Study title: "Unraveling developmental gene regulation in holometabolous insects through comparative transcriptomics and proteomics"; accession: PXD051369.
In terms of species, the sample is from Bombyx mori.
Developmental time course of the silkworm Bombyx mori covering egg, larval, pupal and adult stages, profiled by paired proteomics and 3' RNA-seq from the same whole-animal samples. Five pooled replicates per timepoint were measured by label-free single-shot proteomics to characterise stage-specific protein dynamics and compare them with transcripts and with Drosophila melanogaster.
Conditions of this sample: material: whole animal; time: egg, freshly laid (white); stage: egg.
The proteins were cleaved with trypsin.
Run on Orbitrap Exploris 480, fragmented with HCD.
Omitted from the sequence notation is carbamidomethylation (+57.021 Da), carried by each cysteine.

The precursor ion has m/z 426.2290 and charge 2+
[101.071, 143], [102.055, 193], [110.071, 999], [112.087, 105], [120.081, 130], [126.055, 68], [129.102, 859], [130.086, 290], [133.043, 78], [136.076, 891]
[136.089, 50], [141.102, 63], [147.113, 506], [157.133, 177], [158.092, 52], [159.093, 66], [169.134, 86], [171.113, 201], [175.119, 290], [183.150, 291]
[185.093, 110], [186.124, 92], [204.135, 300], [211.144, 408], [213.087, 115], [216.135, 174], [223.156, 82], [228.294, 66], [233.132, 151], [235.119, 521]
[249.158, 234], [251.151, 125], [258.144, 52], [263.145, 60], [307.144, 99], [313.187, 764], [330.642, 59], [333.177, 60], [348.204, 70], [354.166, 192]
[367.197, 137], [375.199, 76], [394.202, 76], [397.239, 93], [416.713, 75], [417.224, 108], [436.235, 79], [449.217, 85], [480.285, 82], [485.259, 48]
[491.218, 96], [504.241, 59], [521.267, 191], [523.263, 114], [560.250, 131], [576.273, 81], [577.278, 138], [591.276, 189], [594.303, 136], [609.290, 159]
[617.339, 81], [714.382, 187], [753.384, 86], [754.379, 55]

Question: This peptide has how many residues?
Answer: It contains 7 residues.

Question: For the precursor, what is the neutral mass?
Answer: It comes to 850.443 Da, via (m/z − 1.00728) × 2.

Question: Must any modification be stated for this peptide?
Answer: The answer is no.

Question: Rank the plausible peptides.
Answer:
1. HPHLYGK	99%

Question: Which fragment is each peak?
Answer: 110.071 imm. H; 129.102 y(1)-H2O; 130.086 y(1)-NH3; 136.076 imm. Y; 147.113 y(1); 186.124 y(2)-H2O; 204.135 y(2); 235.119 b(2); 348.204 internal PHL; 354.166 b(3)-H2O; 367.197 y(3); 417.224 precursor-H2O++; 480.285 y(4); 485.259 b(4); 617.339 y(5); 714.382 y(6)

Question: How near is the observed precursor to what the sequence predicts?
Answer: -1.8 ppm, based on a calculated m/z of 426.2298.